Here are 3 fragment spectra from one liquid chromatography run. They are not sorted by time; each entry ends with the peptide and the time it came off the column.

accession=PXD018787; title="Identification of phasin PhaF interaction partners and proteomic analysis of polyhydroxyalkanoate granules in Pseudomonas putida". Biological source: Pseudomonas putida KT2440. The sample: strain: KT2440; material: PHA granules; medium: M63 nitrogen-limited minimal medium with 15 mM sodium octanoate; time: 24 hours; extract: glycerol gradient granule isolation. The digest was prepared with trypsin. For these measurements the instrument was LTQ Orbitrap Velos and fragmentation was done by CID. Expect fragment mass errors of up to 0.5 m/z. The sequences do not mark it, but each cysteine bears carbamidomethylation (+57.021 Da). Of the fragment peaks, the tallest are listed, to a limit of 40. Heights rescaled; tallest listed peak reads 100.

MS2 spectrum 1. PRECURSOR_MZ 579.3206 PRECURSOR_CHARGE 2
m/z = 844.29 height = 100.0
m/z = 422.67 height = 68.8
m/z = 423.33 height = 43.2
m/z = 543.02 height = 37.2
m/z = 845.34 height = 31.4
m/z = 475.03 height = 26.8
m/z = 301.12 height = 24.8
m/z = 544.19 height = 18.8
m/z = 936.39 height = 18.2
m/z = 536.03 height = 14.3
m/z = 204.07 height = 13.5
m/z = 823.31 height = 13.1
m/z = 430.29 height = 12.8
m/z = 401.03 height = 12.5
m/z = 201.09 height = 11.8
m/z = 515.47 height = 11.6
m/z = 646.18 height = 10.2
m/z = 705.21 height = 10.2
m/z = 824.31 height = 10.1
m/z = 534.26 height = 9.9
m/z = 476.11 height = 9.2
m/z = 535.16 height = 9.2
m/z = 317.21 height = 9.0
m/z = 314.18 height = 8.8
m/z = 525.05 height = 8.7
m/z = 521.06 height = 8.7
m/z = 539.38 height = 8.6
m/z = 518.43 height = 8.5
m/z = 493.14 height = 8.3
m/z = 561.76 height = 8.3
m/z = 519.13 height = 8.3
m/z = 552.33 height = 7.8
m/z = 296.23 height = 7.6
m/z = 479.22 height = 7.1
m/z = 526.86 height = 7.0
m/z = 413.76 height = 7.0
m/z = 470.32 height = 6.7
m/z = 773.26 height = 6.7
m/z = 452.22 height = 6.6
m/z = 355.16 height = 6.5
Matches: {"EALPTSELIGK": "99%"}
Peak identities: 844.29 y8; 422.67 y8 2+; 845.34 y8 13C; 204.07 y2; 823.31 b8-H2O; 430.29 y4; 201.09 b2; 317.21 y3; 314.18 b3; 296.23 b3-H2O; 479.22 y9 2+; 413.76 y8-H2O 2+; 470.32 y9-H2O 2+
tR = 46.8 min

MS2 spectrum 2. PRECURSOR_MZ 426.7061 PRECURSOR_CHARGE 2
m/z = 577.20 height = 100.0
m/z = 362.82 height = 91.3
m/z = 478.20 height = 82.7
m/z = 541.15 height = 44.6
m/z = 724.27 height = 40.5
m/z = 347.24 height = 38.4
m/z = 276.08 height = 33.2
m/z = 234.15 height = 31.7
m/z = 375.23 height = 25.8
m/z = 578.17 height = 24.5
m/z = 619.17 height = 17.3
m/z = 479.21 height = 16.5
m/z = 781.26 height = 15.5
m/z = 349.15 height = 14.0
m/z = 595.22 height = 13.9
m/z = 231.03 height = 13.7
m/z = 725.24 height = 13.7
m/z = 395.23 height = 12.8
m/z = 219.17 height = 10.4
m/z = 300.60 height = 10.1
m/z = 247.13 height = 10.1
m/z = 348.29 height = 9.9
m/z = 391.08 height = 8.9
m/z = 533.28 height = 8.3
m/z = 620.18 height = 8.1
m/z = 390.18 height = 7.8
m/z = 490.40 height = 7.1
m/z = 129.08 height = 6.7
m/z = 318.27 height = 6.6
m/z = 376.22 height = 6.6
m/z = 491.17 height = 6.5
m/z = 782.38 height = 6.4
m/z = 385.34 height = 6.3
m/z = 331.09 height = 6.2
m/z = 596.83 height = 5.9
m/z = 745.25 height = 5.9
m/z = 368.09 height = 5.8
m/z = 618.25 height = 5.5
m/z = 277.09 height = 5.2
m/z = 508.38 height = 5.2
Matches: {"AADYGVEK": "90%"}
Peak identities: 577.20 b6; 478.20 b5; 276.08 y2; 375.23 y3; 578.17 b6 13C; 479.21 b5 13C; 781.26 y7; 595.22 y5; 391.08 y7 2+; 129.08 y1-H2O; 376.22 y3 13C; 782.38 y7 13C
tR = 26.4 min

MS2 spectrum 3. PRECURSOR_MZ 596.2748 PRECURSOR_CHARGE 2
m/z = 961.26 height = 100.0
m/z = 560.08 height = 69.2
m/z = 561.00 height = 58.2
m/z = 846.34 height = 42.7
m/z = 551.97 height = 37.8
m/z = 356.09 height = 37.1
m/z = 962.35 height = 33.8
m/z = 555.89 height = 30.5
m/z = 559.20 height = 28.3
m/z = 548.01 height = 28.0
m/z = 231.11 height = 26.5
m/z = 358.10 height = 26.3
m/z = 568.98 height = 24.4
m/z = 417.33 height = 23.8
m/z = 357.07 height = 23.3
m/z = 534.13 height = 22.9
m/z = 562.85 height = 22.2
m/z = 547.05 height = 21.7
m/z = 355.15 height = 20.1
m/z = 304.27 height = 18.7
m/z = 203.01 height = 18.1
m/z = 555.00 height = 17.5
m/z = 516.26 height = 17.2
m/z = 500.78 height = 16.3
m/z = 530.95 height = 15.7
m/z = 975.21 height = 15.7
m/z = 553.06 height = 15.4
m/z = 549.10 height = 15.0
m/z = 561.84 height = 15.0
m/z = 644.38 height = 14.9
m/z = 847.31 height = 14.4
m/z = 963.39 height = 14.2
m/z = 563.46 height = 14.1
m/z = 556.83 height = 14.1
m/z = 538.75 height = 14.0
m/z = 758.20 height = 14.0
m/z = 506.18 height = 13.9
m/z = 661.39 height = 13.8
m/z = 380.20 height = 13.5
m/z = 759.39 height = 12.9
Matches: {"TEDSDNLLER": "99%"}
Peak identities: 961.26 y8; 846.34 y7; 962.35 y8 13C; 548.01 b5; 231.11 b2; 417.33 y3; 304.27 y2; 203.01 a2; 644.38 y5; 847.31 y7 13C; 758.20 b7-NH3; 380.20 y6 2+
tR = 37.4 min